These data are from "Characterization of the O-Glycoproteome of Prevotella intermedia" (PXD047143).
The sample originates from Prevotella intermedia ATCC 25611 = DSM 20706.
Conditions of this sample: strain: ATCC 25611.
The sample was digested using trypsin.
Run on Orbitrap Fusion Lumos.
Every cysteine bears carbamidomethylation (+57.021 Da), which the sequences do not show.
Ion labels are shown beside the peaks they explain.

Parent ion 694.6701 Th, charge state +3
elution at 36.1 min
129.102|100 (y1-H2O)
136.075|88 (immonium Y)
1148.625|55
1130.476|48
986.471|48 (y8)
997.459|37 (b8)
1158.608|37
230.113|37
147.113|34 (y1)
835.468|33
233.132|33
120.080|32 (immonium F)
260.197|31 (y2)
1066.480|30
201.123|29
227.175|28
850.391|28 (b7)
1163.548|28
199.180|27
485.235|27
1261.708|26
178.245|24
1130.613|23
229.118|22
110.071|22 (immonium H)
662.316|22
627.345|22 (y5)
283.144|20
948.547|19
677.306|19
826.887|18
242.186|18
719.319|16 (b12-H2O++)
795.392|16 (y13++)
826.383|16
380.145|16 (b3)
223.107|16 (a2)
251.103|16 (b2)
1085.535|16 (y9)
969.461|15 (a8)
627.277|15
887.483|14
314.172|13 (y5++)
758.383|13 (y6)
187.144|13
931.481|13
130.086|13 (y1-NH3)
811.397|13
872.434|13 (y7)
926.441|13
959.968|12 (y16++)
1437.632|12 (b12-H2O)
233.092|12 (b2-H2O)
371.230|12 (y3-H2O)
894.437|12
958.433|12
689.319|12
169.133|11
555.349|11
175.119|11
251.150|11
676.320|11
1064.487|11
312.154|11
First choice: YSEIKNDFVNNMTHELK [99%]
Mods: none | Formula: C91H140N24O30S | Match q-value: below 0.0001 | Order not fixed by the main ion series: K5-D7, T13-E15
Likely interfering peptide: KLAEIFATQQLK, 2+, precursor 695.41. Ions: 242.186: b2, 555.349: b5, 835.468: y7, 948.547: y8, 1130.613: b10, 1148.625: y10, 1261.708: y11